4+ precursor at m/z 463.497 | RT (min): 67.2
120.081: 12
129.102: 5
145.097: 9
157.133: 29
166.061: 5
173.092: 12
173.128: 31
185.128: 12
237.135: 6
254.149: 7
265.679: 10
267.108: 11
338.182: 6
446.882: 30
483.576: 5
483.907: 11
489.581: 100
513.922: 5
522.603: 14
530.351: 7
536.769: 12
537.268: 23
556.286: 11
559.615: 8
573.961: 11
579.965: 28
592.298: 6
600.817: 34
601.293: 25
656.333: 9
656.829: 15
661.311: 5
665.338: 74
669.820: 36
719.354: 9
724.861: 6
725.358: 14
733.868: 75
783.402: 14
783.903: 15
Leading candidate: LATVHEFNFFDRARK
Match probability: 0.99
Modifications: none; Formula: C85H127N25O22; Calculated monoisotopic mass: 1849.9588 Da; Matched intensity: 71%; Cleavages seen: 7 of 14; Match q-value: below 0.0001; Neutral mass: 1849.959 Da
Ion assignments:
120.08 → immonium F
129.10 → y1-H2O
145.10 → int AT-CO
157.13 → a2
173.09 → int AT
185.13 → b2
237.14 → int VH
265.68 → y4 2+
267.11 → int HE
338.18 → int TVH
489.58 → y11 3+
522.60 → y12 3+
530.35 → y4
556.29 → y13 3+
579.97 → y14 3+
592.30 → y9-NH3 2+
600.82 → y9 2+
656.33 → y10-H2O 2+
656.83 → y10-NH3 2+
661.31 → b11 2+
665.34 → y10 2+
724.86 → y11-H2O 2+
725.36 → y11-NH3 2+
733.87 → y11 2+
783.40 → y12 2+
783.90 → y12 2+ isotope

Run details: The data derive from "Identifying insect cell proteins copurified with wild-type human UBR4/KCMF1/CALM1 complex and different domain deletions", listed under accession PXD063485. Sample species: Trichoplusia ni. Experimental condition: strain: High Five cells; material: purified recombinant human UBR4/KCMF1/CALM1 complex with copurified insect proteins; extract: HisTrap affinity and size-exclusion purification. Cleaved with trypsin. Tandem mass spectra were obtained on Orbitrap Exploris 480 by means of HCD fragmentation.